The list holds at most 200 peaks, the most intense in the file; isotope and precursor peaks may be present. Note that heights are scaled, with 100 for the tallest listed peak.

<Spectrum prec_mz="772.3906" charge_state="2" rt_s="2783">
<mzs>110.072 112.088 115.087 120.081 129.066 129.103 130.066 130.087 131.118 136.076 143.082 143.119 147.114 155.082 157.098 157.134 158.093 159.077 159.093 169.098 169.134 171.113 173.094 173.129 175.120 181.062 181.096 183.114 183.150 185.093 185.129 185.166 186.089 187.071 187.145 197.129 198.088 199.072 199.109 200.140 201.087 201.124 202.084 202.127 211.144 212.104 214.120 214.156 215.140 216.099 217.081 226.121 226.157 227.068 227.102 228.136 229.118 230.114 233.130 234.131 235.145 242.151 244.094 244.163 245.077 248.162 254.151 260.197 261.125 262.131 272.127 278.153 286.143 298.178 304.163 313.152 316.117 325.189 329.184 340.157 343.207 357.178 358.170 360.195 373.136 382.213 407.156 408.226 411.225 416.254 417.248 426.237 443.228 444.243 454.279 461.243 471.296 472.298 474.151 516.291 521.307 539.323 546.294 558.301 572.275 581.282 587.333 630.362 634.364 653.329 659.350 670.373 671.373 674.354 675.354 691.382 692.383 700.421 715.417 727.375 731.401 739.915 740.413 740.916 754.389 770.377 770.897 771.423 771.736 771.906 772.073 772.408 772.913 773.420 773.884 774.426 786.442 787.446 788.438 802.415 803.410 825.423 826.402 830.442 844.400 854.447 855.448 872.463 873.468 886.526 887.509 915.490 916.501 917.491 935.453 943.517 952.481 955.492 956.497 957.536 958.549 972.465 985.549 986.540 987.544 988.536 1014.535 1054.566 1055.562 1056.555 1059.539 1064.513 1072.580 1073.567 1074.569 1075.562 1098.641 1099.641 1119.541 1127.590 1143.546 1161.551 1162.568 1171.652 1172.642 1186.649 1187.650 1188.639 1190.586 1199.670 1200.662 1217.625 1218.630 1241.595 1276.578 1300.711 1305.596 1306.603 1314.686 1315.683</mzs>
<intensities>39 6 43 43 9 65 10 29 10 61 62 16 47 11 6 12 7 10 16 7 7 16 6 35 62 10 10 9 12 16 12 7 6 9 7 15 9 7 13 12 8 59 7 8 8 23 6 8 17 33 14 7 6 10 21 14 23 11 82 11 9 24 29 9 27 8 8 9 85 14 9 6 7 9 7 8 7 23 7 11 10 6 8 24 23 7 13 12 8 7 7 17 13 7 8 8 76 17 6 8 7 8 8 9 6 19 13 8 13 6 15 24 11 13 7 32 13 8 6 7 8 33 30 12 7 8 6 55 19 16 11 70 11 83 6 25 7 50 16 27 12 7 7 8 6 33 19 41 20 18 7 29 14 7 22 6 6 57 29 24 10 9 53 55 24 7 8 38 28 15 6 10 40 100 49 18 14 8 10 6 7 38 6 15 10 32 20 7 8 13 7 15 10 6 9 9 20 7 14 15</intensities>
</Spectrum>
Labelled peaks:
y1 175.120
y4 516.291
y5 587.333
y6 700.421
y7 787.446
y8 886.526
y9 957.536
y10 1072.580
y11 1171.652
b2 245.077
b3 373.136
y1-NH3 158.093
y10-H2O 1054.566
b2-H2O 227.068
a2 217.081
R-NH3 immonium 112.088
y10-H2O isotope 1055.562
Leading candidate: DEQVDAVSLANQVR [90%]
Chemical formula: C63H106N20O25
Monoisotopic mass: 1542.7638 Da
Mass error: +1.8 ppm
Explained intensity: 11%
Bond coverage: 10 of 13
Neutral mass: 1542.767 Da
Another precursor seems to contribute: VEPYVTYGYPNLK, 2+, precursor 771.90. Ions: y1 147.114, b2 229.118, y2 260.197, y4 471.296, y6 691.382, y7 854.447, y8 955.492, y10 1217.625, y11 1314.686

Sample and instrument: Cleaved with trypsin. Precursors were fragmented using HCD.